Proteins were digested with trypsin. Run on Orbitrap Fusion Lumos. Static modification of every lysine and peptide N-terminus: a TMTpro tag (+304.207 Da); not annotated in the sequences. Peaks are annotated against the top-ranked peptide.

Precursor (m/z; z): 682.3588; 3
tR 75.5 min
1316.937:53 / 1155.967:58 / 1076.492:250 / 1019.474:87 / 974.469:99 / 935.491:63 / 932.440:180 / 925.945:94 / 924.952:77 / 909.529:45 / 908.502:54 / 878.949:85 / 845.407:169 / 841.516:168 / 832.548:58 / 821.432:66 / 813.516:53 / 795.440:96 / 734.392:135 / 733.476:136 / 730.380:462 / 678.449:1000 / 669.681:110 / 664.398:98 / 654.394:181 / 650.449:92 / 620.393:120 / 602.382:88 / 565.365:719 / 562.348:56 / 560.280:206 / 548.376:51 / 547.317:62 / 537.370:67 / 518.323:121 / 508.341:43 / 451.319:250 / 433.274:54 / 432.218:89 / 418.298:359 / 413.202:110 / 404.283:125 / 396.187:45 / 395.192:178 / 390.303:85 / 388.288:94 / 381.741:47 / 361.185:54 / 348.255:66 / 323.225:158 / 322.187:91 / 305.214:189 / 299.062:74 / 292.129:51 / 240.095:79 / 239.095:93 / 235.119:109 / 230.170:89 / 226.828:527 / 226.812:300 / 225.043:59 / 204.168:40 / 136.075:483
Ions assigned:
y_3: 361.19
y_4: 432.22
y_5: 560.28
y_7: 730.38
y_8: 845.41
y_9: 932.44
y_10: 1019.47
y_11: 1076.49
b_1: 418.30
b_2: 565.37
b_3: 678.45
b_4: 841.52
a_1: 390.30
a_2: 537.37
a_3: 650.45
a_4: 813.52
int. YQ: 292.13
Y immonium: 136.08
intact tag: 305.21
Leading candidate: LFLYQGSSN[Deamidated]GIQAADR
Match confidence: almost certain, 99%
Modified residues: deamidation on N9
Backbone bonds with an ion: 12 of 15
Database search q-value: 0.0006
Protein match: Fibronectin type-III domain-containing protein (Bd3027, Q6MIW8)
Organism: Bdellovibrio bacteriovorus
Order not fixed by the main ion series: G10-I11, A14-R16